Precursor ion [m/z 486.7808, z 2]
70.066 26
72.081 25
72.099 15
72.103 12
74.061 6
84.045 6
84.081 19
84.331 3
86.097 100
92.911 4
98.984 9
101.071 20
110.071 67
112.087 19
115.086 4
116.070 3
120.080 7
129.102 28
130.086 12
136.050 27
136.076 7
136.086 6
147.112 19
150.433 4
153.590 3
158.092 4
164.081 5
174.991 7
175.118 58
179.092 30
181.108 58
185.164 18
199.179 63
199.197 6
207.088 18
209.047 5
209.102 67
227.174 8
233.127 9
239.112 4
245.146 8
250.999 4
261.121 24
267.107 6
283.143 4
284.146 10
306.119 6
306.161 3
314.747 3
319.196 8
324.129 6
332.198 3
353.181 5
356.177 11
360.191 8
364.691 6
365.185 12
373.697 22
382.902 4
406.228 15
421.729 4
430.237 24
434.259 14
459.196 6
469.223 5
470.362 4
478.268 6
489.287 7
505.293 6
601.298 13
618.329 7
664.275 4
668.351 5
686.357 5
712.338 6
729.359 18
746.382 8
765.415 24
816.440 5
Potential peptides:
1) LIQETGRR: 95%
PTMs: none | Calculated monoisotopic mass: 971.5512 Da | Mass error: -4.3 ppm | Explained intensity: 36% | Bonds covered: 5 of 7 | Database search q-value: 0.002 | Measured neutral mass: 971.547 Da
Peak labels: 74.06 -> Imm-T, 84.05 -> Imm-E-H2O, 86.10 -> Imm-L/I, 101.07 -> Imm-Q, 112.09 -> Imm-R-NH3, 158.09 -> y1-NH3, 175.12 -> y1, 199.18 -> a2, 227.17 -> b2, 245.15 -> y4++, 364.69 -> y6-H2O++, 365.19 -> y6-NH3++, 373.70 -> y6++, 421.73 -> y7-NH3++, 430.24 -> y7++, 478.27 -> precursor-NH3++, 489.29 -> y4, 601.30 -> y5-NH3, 618.33 -> y5, 729.36 -> y6-NH3, 746.38 -> y6
Probable second peptide in the scan: HAPYVSTAK (2+), giving 147.11 -> y1, 209.10 -> b2, 319.20 -> y3, 406.23 -> y4, 505.29 -> y5, 765.42 -> y7

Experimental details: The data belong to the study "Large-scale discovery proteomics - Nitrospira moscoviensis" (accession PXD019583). Organism of origin: Nitrospira moscoviensis. Experimental condition: run type: fraction series; strain: M-1; genome: NZ_CP011801.1; material: cells; medium: NOB mineral salts medium with nitrite; setting: membrane bioreactor, steady state; extract: soluble protein fraction, high pH reversed-phase fractionated; fraction: high pH fraction 3. The sample was digested using trypsin. The experiment used Q Exactive as its mass spectrometer.